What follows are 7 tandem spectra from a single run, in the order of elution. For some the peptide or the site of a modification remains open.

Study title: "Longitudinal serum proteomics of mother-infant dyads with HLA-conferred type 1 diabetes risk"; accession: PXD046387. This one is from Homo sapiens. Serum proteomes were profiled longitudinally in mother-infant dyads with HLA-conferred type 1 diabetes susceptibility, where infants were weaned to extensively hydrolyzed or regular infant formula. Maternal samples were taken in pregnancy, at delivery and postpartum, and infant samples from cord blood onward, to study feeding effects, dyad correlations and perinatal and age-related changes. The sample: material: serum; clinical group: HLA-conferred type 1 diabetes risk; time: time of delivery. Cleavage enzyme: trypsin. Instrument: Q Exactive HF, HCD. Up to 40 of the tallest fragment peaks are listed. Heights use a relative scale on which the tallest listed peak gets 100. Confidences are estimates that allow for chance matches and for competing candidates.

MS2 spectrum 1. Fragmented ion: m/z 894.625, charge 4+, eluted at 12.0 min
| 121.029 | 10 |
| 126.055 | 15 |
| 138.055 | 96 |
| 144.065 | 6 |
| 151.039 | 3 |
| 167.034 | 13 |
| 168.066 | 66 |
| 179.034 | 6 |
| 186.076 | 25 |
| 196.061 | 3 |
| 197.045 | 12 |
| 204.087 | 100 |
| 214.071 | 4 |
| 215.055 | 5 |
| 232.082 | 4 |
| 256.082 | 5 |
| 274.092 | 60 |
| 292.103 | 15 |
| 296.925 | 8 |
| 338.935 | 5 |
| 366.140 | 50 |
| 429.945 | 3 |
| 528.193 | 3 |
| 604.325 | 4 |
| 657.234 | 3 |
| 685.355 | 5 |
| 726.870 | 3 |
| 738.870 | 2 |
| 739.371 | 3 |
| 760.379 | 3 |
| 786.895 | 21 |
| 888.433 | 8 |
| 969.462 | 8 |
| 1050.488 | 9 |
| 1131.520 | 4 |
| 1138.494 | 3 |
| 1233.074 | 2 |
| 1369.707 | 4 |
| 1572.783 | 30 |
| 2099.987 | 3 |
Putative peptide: unassigned

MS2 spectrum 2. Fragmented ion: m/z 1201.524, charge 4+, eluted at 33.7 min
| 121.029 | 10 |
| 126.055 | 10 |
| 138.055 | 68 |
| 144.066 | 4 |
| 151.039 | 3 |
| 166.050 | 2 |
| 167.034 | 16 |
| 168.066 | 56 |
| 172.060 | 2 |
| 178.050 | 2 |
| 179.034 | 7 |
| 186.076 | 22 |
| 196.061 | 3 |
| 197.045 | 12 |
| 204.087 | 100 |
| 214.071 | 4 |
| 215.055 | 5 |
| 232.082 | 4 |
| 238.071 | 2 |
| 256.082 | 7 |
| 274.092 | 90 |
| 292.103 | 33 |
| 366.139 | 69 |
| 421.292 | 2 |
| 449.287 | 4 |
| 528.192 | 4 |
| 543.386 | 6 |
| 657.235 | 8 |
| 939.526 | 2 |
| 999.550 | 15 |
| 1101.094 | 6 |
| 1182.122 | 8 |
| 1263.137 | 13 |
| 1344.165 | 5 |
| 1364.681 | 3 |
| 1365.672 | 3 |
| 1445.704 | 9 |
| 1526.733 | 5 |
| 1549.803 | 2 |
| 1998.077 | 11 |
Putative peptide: not identified

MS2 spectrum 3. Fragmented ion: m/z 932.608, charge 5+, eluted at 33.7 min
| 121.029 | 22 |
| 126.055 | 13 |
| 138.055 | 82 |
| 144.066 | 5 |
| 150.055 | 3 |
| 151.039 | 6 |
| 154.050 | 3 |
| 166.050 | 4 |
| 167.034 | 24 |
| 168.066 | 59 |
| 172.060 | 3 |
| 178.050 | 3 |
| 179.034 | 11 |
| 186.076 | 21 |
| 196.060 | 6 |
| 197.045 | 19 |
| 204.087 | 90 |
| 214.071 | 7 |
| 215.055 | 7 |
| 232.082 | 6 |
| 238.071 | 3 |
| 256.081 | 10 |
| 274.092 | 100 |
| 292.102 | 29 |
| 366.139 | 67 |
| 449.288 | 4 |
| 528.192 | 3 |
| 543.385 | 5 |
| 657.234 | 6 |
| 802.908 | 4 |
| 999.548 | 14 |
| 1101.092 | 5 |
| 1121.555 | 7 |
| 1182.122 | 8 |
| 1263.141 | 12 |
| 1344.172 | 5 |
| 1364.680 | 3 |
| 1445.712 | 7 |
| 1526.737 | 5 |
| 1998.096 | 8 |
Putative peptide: no reliable match

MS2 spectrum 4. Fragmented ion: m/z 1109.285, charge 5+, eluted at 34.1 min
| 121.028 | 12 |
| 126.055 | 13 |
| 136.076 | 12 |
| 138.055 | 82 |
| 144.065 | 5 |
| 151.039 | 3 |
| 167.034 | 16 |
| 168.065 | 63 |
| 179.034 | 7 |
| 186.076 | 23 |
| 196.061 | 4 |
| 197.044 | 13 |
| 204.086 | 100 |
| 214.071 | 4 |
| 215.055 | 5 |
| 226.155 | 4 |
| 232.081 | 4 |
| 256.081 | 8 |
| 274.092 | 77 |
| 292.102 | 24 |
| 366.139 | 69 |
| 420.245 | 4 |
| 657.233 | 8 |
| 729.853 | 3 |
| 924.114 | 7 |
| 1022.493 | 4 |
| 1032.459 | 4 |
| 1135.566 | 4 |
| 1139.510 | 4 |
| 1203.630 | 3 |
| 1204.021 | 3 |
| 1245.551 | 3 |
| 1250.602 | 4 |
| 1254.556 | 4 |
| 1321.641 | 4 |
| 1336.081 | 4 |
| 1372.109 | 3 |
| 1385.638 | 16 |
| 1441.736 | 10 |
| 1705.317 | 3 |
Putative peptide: no reliable match

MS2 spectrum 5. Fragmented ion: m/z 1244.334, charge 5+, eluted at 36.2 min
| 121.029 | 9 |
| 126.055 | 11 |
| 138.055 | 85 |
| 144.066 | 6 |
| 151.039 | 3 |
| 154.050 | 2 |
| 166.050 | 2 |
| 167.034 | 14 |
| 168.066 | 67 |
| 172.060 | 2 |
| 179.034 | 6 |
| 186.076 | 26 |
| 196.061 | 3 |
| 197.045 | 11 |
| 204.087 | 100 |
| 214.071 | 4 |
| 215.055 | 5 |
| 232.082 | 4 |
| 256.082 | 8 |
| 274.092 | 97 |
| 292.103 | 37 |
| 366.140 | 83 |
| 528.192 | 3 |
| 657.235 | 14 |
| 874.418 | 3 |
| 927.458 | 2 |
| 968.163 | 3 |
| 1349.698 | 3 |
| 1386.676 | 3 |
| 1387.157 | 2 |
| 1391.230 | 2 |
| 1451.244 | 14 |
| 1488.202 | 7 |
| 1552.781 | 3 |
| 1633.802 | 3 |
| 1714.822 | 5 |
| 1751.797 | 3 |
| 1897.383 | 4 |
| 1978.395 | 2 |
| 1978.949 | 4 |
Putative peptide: unidentified

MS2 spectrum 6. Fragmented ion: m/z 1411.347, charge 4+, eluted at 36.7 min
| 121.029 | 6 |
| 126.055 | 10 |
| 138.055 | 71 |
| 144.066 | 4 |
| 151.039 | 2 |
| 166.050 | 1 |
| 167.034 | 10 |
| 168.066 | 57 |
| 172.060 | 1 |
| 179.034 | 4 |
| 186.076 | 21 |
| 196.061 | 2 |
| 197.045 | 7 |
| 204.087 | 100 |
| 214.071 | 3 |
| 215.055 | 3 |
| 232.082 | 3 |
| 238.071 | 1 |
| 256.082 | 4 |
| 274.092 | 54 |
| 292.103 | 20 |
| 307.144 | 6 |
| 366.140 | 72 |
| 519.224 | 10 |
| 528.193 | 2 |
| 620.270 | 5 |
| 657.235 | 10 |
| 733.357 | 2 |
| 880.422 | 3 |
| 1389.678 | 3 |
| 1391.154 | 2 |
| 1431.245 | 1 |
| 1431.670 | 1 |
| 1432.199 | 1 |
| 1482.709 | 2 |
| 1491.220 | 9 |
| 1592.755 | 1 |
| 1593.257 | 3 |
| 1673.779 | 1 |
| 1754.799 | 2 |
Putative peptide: ITYSIVQTNC(cam)SKENFLFLTPDC(cam)K plus an N-glycan near 2864 Da; its composition is open - fairly confident, 90%
Fragment assignments:
| 121.029 | 6 | (unassigned)
| 126.055 | 10 | (unassigned)
| 138.055 | 71 | (HexNAc fragment oxonium)
| 144.066 | 4 | (HexNAc fragment oxonium)
| 151.039 | 2 | (unassigned)
| 166.050 | 1 | (unassigned)
| 167.034 | 10 | (unassigned)
| 168.066 | 57 | (HexNAc-2H2O oxonium)
| 172.060 | 1 | (unassigned)
| 179.034 | 4 | (unassigned)
| 186.076 | 21 | (HexNAc-H2O oxonium)
| 196.061 | 2 | (unassigned)
| 197.045 | 7 | (unassigned)
| 204.087 | 100 | (HexNAc oxonium)
| 214.071 | 3 | (unassigned)
| 215.055 | 3 | (unassigned)
| 232.082 | 3 | (unassigned)
| 238.071 | 1 | (unassigned)
| 256.082 | 4 | (unassigned)
| 274.092 | 54 | (unassigned)
| 292.103 | 20 | (unassigned)
| 307.144 | 6 | (y2)
| 366.140 | 72 | (HexHexNAc oxonium)
| 519.224 | 10 | (y4)
| 528.193 | 2 | (Hex2HexNAc oxonium)
| 620.270 | 5 | (y5)
| 657.235 | 10 | (unassigned)
| 733.357 | 2 | (y6)
| 880.422 | 3 | (y7)
| 1389.678 | 3 | (Y0++)
| 1391.154 | 2 | (unassigned)
| 1431.245 | 1 | (unassigned)
| 1431.670 | 1 | (unassigned)
| 1432.199 | 1 | (unassigned)
| 1482.709 | 2 | (unassigned)
| 1491.220 | 9 | (Y1++)
| 1592.755 | 1 | (Y2++)
| 1593.257 | 3 | (Y2++ isotope)
| 1673.779 | 1 | (Y3++)
| 1754.799 | 2 | (Y4++)

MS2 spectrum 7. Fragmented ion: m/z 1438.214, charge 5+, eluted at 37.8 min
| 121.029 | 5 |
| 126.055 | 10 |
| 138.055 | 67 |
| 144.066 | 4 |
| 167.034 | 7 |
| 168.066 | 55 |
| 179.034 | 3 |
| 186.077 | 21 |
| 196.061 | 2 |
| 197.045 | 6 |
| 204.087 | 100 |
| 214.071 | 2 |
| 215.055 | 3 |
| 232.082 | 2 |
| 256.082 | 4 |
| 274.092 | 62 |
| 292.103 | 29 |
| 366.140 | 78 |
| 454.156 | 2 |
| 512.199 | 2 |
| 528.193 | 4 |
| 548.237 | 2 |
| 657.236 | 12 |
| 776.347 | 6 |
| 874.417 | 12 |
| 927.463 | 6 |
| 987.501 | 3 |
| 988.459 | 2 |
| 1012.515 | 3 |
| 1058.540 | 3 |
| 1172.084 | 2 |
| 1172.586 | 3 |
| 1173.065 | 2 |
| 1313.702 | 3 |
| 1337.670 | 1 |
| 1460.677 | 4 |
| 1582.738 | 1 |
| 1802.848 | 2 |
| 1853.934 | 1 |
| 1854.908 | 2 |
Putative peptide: unidentified